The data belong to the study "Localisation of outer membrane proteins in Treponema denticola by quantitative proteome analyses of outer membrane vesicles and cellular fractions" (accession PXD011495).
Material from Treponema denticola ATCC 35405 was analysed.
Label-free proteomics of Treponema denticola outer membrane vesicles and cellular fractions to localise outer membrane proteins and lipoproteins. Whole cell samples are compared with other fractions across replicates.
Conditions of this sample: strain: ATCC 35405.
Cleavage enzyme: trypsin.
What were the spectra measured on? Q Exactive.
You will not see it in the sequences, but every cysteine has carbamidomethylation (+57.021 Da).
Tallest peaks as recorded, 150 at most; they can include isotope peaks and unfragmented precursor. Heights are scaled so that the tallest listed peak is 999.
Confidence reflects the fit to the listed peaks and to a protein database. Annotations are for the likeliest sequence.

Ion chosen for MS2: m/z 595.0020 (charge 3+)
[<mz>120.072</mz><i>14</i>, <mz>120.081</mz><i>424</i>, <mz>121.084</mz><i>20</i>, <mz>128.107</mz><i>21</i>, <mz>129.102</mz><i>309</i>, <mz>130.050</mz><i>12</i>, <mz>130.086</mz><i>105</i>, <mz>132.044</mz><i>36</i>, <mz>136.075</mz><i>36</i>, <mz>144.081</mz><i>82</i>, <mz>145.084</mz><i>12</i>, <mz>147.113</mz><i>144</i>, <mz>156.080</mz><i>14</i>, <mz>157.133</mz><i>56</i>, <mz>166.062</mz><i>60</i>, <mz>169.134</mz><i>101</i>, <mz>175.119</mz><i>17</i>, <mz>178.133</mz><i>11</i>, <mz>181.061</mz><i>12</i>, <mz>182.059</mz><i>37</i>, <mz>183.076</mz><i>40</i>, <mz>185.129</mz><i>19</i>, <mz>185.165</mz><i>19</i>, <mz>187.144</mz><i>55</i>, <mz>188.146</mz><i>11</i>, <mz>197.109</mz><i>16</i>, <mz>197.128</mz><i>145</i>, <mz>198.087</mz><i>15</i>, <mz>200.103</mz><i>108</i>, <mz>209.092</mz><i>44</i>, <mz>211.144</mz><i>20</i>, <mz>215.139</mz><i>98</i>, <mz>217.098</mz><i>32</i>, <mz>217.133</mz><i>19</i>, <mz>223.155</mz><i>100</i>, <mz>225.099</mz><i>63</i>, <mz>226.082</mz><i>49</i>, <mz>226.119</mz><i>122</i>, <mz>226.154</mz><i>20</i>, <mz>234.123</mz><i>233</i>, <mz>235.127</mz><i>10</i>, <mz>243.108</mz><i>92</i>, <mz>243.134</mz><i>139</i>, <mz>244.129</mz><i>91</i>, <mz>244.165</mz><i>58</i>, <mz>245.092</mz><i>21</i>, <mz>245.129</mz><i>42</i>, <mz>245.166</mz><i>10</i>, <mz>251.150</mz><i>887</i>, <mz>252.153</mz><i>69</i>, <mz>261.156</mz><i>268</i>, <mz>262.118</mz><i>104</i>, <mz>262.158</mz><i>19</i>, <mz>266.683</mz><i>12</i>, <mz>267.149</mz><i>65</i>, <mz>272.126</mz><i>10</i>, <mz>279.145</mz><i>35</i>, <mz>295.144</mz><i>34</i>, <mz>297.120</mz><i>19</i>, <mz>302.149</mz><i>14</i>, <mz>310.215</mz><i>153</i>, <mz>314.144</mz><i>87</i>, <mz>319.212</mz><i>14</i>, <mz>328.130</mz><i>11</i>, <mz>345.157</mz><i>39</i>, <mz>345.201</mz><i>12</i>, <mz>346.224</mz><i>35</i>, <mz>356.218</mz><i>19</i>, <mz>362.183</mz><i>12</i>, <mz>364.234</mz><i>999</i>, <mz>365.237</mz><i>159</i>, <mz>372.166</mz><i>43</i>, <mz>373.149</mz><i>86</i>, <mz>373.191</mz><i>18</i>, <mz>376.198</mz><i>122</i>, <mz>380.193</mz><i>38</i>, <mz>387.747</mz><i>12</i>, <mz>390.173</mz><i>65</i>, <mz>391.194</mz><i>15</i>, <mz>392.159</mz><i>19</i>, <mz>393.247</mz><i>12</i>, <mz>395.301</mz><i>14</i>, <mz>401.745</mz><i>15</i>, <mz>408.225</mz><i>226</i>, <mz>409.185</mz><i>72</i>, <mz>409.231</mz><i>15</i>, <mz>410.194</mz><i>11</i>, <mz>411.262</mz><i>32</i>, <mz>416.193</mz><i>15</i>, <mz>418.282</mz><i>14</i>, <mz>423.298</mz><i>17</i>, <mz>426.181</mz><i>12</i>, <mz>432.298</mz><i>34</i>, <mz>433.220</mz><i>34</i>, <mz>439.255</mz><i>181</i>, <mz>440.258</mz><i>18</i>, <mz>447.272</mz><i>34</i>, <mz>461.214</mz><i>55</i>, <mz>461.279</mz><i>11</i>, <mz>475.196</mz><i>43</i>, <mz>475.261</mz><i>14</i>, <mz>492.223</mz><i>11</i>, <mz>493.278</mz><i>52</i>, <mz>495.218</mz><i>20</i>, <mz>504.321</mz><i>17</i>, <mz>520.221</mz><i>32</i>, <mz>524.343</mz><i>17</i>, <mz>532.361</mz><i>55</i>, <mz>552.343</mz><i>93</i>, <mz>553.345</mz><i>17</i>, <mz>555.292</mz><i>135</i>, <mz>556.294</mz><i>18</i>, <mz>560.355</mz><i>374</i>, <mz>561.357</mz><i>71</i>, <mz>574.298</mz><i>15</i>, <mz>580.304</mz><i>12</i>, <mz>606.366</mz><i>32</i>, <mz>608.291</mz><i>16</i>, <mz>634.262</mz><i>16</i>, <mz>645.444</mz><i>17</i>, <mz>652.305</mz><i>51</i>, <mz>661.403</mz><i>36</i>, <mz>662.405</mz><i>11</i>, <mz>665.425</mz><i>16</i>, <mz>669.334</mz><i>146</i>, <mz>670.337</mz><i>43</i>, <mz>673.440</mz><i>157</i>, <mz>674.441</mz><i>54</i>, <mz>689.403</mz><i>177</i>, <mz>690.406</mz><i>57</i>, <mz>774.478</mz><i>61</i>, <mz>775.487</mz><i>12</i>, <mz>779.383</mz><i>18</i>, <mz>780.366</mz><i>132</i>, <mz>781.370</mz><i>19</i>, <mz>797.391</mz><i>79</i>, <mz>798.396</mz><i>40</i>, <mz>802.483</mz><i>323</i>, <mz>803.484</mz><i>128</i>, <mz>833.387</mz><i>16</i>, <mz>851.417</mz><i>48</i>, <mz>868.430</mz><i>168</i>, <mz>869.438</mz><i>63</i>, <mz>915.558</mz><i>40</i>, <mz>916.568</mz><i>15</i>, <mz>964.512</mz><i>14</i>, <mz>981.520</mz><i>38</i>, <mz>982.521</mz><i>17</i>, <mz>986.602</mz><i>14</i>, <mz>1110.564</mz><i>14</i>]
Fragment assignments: 147.113 -> y1+ | 261.156 -> y2+ | 408.225 -> y3+ | 555.292 -> y4+ | 669.334 -> y5+ | 797.391 -> y6+ | 868.430 -> y7+ | 981.520 -> y8+ | 1110.564 -> y9+ | 251.150 -> b2+ | 364.234 -> b3+ | 560.355 -> b5+ | 673.440 -> b6+ | 802.483 -> b7+ | 401.745 -> b7++ | 915.558 -> b8+ | 986.602 -> b9+ | 129.102 -> y1-H2O+ | 130.086 -> y1-NH3+ | 244.129 -> y2-NH3+ | 391.194 -> y3-NH3+ | 652.305 -> y5-NH3+ | 780.366 -> y6-NH3+ | 346.224 -> b3-H2O+ | 223.155 -> a2+ | 532.361 -> a5+ | 645.444 -> a6+ | 157.133 -> internal-LA-CO | 169.134 -> internal-PV-CO | 185.129 -> internal-LA | 197.128 -> internal-PV | 200.103 -> internal-AQ | 211.144 -> internal-IP | 215.139 -> internal-LE-CO | 234.123 -> internal-NF-CO | 243.108 -> internal-QN | 243.134 -> internal-LE | 262.118 -> internal-NF | 267.149 -> internal-FF-CO | 295.144 -> internal-FF | 310.215 -> internal-IPV | 314.144 -> internal-AQN | 356.218 -> internal-LEL | 409.185 -> internal-NFF | 423.298 -> internal-IPVL | 439.255 -> internal-PVLE | 447.272 -> internal-HIPV | 461.214 -> internal-AQNF | 120.081 -> immonium F | 121.084 -> immonium F 13C | 235.127 -> internal-NF-CO 13C | 252.153 -> b2+ 13C | 262.158 -> y2+ 13C | 365.237 -> b3+ 13C | 409.231 -> y3+ 13C | 440.258 -> internal-PVLE 13C | 556.294 -> y4+ 13C | 561.357 -> b5+ 13C | 670.337 -> y5+ 13C | 674.441 -> b6+ 13C | 781.370 -> y6-NH3+ 13C | 798.396 -> y6+ 13C | 803.484 -> b7+ 13C | 869.438 -> y7+ 13C | 916.568 -> b8+ 13C | 982.521 -> y8+ 13C
Possible peptides:
  LHIPVLELAQNFFNK: firm
Monoisotopic mass: 1781.9828 Da | Mass error: +0.7 ppm | Backbone bonds with an ion: 12 of 14 | Protein: 3-hydroxyacid dehydrogenase family protein (TDE_1000, Q73P00)